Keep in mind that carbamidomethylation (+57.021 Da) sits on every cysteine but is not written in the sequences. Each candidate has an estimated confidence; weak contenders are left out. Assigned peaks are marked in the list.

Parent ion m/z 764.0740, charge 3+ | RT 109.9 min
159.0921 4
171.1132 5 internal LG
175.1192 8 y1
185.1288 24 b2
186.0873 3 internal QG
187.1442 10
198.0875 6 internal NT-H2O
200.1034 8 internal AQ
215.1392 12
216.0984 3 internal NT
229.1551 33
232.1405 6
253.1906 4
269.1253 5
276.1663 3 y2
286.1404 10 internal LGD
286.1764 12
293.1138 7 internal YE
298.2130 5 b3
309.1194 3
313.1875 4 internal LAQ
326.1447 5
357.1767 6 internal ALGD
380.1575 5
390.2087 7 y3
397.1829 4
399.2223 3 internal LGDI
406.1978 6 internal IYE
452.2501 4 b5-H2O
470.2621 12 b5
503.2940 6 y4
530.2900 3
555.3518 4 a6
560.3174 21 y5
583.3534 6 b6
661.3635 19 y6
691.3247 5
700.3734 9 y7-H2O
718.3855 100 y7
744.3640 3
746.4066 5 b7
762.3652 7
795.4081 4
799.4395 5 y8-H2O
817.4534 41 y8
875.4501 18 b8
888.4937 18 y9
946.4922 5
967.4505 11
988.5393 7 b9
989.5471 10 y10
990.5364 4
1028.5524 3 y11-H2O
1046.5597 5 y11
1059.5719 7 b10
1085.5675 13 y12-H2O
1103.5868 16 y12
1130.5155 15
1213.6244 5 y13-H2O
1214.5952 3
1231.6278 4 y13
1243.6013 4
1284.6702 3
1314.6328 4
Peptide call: LALGDIYELAQGGTAVGTGLNTR (almost certain)
Modified residues: none | Chemical formula: C99H164N28O34 | Matched intensity: 72% | Bonds covered: 20 of 22 | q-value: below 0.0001 | Source protein: Fumarate hydratase class II (fumC, A1B3A9) | Taxon: Paracoccus denitrificans | Precursor neutral mass: 2289.200 Da | Residues the ladder does not order: L1-A2, G4-D5
Probable second peptide in the scan: TIALYGDYTLADGR/2 at m/z 764.88, with b2 215.1392, y2 232.1405, b3 286.1764, y9 967.4505, y10 1130.5155, y11 1243.6013, y12 1314.6328

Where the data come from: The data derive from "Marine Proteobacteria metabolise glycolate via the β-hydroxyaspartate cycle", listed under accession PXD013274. Sample source (organism): Paracoccus denitrificans PD1222. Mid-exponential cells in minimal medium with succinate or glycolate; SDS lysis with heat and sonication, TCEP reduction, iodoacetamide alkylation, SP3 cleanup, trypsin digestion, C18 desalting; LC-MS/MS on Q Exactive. Conditions of this sample: strain: PD1222; material: cells; time: mid-exponential phase; extract: SDS lysate, tryptic peptides (SP3). The proteins underwent trypsin digestion. These spectra were measured on Q Exactive.